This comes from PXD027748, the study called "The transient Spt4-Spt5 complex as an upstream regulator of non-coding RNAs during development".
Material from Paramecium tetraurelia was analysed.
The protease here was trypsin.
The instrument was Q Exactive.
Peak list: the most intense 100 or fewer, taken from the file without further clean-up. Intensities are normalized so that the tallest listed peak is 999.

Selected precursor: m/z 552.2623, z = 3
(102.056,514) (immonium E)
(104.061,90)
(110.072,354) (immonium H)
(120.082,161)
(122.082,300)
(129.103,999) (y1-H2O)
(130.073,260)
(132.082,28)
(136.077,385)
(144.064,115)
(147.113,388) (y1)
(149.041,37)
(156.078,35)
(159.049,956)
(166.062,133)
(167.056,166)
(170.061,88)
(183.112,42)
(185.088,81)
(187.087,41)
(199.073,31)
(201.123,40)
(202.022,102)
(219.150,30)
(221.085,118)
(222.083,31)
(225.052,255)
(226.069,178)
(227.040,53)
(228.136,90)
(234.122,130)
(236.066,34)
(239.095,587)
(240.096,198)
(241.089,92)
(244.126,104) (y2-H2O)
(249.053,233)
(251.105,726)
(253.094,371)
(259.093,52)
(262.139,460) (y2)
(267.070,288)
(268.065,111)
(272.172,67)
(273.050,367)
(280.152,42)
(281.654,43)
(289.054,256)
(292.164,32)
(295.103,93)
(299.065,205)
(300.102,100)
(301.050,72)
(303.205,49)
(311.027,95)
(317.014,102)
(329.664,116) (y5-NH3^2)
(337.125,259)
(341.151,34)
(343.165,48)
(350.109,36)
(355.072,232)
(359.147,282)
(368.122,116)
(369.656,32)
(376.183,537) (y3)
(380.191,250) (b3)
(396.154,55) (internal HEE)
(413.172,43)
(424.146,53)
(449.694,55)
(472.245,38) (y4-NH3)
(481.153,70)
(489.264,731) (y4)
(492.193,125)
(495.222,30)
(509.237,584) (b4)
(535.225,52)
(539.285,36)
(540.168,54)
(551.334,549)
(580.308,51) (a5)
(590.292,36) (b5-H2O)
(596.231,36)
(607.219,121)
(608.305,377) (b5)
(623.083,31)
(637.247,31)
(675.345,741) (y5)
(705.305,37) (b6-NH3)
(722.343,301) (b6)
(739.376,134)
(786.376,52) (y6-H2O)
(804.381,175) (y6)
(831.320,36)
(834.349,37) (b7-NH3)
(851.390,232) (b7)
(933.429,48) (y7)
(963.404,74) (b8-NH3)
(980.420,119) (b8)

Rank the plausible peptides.
1. IHEEVNEEWLNDK (confidence 0.99)

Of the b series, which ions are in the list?
b3, b4, b5, b6, b7 and b8.

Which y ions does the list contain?
y1, y2, y3, y4, y5, y6 and y7.